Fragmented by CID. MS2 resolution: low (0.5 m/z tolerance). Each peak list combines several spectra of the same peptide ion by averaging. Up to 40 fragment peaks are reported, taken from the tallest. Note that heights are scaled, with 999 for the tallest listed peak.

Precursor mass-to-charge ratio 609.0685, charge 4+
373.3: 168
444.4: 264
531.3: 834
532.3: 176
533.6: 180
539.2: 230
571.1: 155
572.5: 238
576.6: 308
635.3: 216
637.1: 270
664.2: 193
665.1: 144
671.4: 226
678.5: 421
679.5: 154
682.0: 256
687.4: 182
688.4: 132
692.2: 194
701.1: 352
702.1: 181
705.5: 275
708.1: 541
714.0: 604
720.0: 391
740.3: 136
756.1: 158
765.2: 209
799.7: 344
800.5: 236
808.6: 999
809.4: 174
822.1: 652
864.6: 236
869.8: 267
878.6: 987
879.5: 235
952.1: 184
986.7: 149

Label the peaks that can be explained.
373.3 [y3 +VVR], 444.4 [y4 +A], 531.3 [y5 +S], 678.5 [y6 +F], 701.1 [y12 2+], 765.2 [y13 2+ +Q], 808.6 [y14 2+ +S], 720.0 [y19 3+], 705.5 [b6], 822.1 [b14 2+], 878.6 [b15 2+ +L], 952.1 [b16 2+ +F], 687.4 [b6-H2O], 986.7 [b17-H2O 2+], 572.5 [y10 2+ or b10-H2O 2+], 637.1 [y11 2+ or b11-H2O 2+], 532.3 [y5 isotope], 679.5 [y6 isotope]

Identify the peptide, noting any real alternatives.
LYQAQTLSQQESHQLFSAVVR (99%)